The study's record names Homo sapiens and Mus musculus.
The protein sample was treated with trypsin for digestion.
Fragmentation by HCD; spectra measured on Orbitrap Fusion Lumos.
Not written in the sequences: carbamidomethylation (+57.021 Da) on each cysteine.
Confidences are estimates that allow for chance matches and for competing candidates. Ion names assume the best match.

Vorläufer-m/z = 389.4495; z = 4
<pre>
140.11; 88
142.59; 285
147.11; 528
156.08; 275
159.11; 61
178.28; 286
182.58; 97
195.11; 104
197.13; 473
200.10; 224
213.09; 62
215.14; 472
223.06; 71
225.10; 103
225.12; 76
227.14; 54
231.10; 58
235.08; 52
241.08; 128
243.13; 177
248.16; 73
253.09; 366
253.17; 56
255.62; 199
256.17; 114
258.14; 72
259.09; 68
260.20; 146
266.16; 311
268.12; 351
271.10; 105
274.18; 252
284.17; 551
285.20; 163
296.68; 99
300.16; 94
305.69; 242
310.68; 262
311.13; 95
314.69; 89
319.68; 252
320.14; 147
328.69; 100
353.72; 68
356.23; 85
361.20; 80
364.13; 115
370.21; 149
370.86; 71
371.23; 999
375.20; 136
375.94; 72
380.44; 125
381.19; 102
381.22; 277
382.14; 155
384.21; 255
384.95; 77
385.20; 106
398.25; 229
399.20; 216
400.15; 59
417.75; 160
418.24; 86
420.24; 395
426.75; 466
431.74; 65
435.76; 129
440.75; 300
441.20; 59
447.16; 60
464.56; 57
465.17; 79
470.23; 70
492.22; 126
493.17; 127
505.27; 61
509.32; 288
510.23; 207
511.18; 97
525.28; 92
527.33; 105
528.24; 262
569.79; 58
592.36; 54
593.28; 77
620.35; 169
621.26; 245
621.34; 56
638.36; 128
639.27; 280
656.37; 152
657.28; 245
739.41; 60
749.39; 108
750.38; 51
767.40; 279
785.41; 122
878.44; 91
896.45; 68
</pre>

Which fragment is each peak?
147.11 y1+ +K
284.17 y2+ +H
142.59 y2++
399.20 y3+ +D
200.10 y3++
528.24 y4+ +E
657.28 y5+ +E
243.13 b2+ +EI
527.33 b4+ +RK
656.37 b5+ +E
328.69 b5++
785.41 b6+ +E
470.23 b11+++
266.16 y2-H2O+
381.19 y3-H2O+
510.23 y4-H2O+
255.62 y4-H2O++
639.27 y5-H2O+
320.14 y5-H2O++
441.20 y7-H2O++
225.12 b2-H2O+
381.22 b3-H2O+
509.32 b4-H2O+
638.36 b5-H2O+
319.68 b5-H2O++
767.40 b6-H2O+
384.21 b6-H2O++
440.75 b7-H2O++
505.27 b8-H2O++
569.79 b9-H2O++
215.14 a2+
384.95 parent-H2O++++
364.13 int EDH-H2O
382.14 int EDH
511.18 int EEDH
385.20 parent-H2O++++ M+1

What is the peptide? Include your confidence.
{"EIRKEELEEDHK": "99%"}

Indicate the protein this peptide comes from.
HMG box transcription factor BBX (BBX, Q8WY36, Homo sapiens), residues 391 to 402.

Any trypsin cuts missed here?
The sequence shows 2: after R3 and K4.